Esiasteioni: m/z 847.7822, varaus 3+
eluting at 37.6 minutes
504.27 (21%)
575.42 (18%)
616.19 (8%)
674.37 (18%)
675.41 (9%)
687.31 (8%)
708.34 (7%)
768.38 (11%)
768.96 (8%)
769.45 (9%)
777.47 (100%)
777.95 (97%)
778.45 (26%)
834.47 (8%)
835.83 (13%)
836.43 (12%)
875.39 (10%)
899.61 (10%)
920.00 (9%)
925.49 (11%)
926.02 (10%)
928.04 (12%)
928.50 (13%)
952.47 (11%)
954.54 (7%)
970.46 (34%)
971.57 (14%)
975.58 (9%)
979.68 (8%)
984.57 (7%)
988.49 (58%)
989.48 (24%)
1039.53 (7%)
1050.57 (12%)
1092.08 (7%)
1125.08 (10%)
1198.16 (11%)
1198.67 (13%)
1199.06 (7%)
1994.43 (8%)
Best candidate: LETDDLSTIPLLQGAQTAVAGSNVK
Estimated probability: 0.90
Modified residues: none
Molecular formula: C109H185N29O40
Matched intensity: 57%
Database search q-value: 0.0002
Residues the ladder does not order: L1-D5, S7-T8, P10-L11, Q13-A18, G21-V24
Fragment annotation: y5 at 504.27 | y6 at 575.42 | y13++ at 616.19 | y7 at 674.37 | y7 isotope at 675.41 | b6 at 687.31 | y16-H2O++ at 768.38 | y16++ at 777.47 | y17++ at 834.47 | b8 at 875.39 | b18-H2O++ at 925.49 | y19++ at 928.50 | b9-H2O at 970.46 | b9-H2O isotope at 971.57 | y20++ at 984.57 | b9 at 988.49 | b9 isotope at 989.48 | b24++ at 1198.16 | b11 at 1198.67

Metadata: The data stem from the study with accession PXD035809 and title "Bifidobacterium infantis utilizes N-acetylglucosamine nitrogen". Organisms in this study: Bifidobacterium longum subsp. infantis and Bifidobacterium longum subsp. infantis ATCC 15697 = JCM 1222 = DSM 20088. The sample: strain: ATCC 15697 (UMA 272); material: cells; medium: modified MRS with L-cysteine 0.03% only; time: mid-exponential phase. Proteins were subjected to digestion with trypsin. Spectra were acquired on Orbitrap Fusion. Fragments were measured at unit resolution, so match them within 0.5 m/z.